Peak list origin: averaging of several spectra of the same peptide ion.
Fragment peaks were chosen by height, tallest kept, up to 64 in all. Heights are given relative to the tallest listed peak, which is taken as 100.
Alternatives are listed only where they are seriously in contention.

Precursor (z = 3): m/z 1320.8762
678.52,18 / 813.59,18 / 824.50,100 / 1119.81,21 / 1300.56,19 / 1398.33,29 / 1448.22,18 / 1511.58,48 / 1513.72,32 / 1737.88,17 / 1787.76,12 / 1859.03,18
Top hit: not identified

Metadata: Sampled organism(s): Arabidopsis thaliana. For these spectra the fragmentation method was CID. The fragment scans are low resolution (about ±0.5 m/z).